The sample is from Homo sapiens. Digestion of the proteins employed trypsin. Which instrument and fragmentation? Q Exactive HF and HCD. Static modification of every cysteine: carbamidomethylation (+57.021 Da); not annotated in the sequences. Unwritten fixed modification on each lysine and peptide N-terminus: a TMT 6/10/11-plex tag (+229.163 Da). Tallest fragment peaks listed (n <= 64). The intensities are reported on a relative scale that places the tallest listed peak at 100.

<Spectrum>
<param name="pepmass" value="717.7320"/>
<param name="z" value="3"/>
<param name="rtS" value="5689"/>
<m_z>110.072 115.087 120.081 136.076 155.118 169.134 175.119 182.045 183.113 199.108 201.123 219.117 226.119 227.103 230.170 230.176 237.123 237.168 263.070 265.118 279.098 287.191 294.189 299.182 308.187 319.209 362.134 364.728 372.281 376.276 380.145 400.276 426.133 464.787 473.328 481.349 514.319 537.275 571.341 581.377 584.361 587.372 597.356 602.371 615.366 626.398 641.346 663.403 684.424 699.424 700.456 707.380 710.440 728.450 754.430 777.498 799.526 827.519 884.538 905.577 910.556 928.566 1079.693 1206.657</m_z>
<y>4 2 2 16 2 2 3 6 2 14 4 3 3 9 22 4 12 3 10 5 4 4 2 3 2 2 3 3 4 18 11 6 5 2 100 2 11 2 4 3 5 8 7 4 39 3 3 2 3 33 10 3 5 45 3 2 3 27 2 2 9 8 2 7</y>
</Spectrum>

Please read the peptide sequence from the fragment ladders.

From precursor m/z 717.7320 and charge 3+, the neutral mass comes to 2150.174 Da.

y ions, from the C-terminus, starting at water plus a proton (19.018):
y1 376.276: +357.258 = K(+229.16)
y2 473.328: +97.052 = P
y3 602.371: +129.043 = E
y4 699.424: +97.053 = P
Subtract the last y ion from the whole peptide (MH+): 1451.76 = an unread stretch

b series, read from the N-terminus, starting from a proton (1.007):
b1 287.191: +286.184 = G with the terminal +229.16
b2 400.276: +113.085 = L/I
b3 514.319: +114.043 = N
b4 615.366: +101.047 = T
b5 728.450: +113.084 = L/I
b6 827.519: +99.069 = V
b7 928.566: +101.047 = T
b9 1206.657: +278.091 = perhaps D + Y, or F + M, or M + M(+15.99) (order unknown)

Across the two ladders, b 1206.657 to the complement of y 699.424: 246.11 = perhaps M(+15.99) + V (order unknown)

Sequence with mass gaps: GLNTLVT<gap 278.091><gap 246.11>PEPK. L = Leu or Ile.

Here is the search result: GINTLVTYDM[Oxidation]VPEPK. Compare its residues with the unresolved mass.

YD weighs 278.090, for the gap of 278.091.
M[Oxidation]V weighs 246.104, for the gap of 246.11.
Peptide mass: 2150.170 Da (calculated).

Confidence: high, 99%
Peak labels: Y immonium 136.076; VT-H2O internal 183.113; PE-CO internal 199.108; VT internal 201.123; PE internal 227.103; intact tag 230.170; TY-CO internal 237.123; y2++ 237.168; DM[Oxidation] internal 263.070; TY internal 265.118; YD internal 279.098; b1 287.191; TYD-H2O internal 362.134; a2 372.281; y1 376.276; TYD internal 380.145; b2 400.276; YDM[Oxidation] internal 426.133; y2 473.328; b3 514.319; y3-H2O 584.361; a4 587.372; b4-H2O 597.356; y3 602.371; b4 615.366; y4 699.424; a5 700.456; b5-H2O 710.440; b5 728.450; a6 799.526; b6 827.519; b7-H2O 910.556; b7 928.566; b9 1206.657